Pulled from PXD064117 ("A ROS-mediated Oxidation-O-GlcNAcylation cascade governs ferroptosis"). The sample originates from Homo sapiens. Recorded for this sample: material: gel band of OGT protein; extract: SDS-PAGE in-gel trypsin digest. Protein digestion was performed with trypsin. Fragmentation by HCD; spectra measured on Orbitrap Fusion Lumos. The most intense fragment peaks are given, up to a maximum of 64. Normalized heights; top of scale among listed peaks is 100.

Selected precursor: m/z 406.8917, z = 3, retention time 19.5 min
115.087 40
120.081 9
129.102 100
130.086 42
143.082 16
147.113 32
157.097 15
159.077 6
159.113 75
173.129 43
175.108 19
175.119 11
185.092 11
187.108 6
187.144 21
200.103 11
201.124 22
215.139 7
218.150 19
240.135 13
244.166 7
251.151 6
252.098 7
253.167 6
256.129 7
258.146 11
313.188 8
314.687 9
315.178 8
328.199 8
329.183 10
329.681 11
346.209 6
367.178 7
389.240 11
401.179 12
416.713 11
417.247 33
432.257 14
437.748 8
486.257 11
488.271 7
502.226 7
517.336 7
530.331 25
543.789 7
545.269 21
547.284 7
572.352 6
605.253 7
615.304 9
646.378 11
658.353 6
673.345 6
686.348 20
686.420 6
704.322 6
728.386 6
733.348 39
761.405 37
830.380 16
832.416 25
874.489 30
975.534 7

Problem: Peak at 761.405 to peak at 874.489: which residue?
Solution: Measured gap 113.084 versus residue mass 113.084: a match to leucine or isoleucine (L/I).

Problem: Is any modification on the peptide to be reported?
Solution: Modifications to report: none.

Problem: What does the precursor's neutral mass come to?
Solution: Applying (m/z − 1.00728) × 3 yields 1217.653 Da.

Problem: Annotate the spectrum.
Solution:
147.113: y1
389.240: y3
517.336: y4
646.378: y5
761.405: y6
874.489: y7
437.748: y7 2+
975.534: y8
488.271: y8 2+
143.082: b2
129.102: y1-H2O
130.086: y1-NH3
258.146: y2-H2O
314.687: y5-H2O 2+
315.178: y5-NH3 2+
115.087: a2
486.257: internal LDEK

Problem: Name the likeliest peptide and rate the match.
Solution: AATTLDEKIEK, probability 99%
Probable second peptide in the scan: ASREEILAQAK, 3+, precursor 405.89. Ions: b2 159.077, y2 218.150, y3 346.209, y4 417.247, y5 530.331, b6 686.348